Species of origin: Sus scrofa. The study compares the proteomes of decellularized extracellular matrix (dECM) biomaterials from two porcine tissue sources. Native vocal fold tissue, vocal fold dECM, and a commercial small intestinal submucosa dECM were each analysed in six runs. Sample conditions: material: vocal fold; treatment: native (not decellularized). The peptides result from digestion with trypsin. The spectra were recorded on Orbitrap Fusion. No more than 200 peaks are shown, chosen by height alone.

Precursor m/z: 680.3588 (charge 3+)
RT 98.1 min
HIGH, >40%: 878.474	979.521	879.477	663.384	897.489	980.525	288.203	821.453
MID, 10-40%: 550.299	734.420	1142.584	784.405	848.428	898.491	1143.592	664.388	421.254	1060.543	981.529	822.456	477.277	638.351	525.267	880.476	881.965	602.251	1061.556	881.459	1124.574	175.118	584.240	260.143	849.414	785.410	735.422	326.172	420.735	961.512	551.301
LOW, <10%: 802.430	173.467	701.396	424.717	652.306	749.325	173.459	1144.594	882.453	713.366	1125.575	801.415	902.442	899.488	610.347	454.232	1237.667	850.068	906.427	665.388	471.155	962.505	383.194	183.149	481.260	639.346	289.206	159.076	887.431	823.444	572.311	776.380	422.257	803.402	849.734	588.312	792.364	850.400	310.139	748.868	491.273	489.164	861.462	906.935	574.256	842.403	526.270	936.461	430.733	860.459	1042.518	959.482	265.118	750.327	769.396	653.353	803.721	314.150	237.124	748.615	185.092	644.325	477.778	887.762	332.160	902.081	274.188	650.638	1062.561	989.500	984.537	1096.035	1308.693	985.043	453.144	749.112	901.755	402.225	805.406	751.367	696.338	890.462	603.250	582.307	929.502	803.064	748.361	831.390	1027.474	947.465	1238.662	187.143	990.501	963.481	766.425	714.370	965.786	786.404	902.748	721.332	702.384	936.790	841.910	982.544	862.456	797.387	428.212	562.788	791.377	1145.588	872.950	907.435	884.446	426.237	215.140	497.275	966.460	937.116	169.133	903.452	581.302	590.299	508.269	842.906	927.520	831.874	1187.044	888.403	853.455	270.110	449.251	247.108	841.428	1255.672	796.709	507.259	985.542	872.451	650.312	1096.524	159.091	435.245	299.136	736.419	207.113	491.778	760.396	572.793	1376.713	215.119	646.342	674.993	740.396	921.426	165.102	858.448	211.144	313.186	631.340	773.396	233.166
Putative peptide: MKPLDGAALYTGSALEFVR (99%)
Formula: C92H147N23O27S; Theoretical neutral mass: 2038.0557 Da; Precursor error: -0.6 ppm; Residues whose order the peaks leave open: M1-K2, P3-A7
Assignments: 159.08 int(TG); 175.12 y1+; 183.15 int(PL-CO); 211.14 int(PL); 237.12 int(YT-CO); 247.11 int(YT-H2O); 260.14 b2+; 265.12 int(YT); 274.19 y2+; 313.19 int(GAAL); 326.17 int(PLD); 383.19 int(PLDG); 402.23 y7-H2O++; 421.25 y3+; 422.26 y3+ isotope; 430.73 y8-H2O++; 449.25 b9++; 454.23 int(PLDGA); 481.26 y9-H2O++; 525.27 int(PLDGAA); 526.27 int(PLDGAA) isotope; 550.30 y4+; 551.30 y4+ isotope; 562.79 y10-H2O++; 572.79 b11-NH3++; 581.30 b11++; 644.33 b13-H2O++; 663.38 y5+; 664.39 y5+ isotope; 665.39 y5+ 2nd isotope; 696.34 b7-NH3+; 713.37 b7+; 714.37 b7+ isotope; 734.42 y6+; 735.42 y6+ isotope; 736.42 y6+ 2nd isotope; 784.41 b8+; 785.41 b8+ isotope; 821.45 y7+; 822.46 y7+ isotope; 860.46 y8-H2O+; 861.46 y8-H2O+ isotope; 878.47 y8+; 879.48 y8+ isotope; 880.48 y8+ 2nd isotope; 881.46 y17-H2O++; 881.97 y17-H2O++ isotope; 890.46 y17++; 897.49 b9+; 898.49 b9+ isotope; 899.49 b9+ 2nd isotope; 961.51 y9-H2O+; 979.52 y9+; 980.53 y9+ isotope; 981.53 y9+ 2nd isotope; 1060.54 b10+; 1124.57 y10-H2O+; 1125.58 y10-H2O+ isotope; 1142.58 y10+; 1143.59 y10+ isotope; 1144.59 y10+ 2nd isotope; 1145.59 y10+ 3rd isotope; 1237.67 y11-H2O+; 1238.66 y11-H2O+ isotope; 1255.67 y11+; 1308.69 y12-H2O+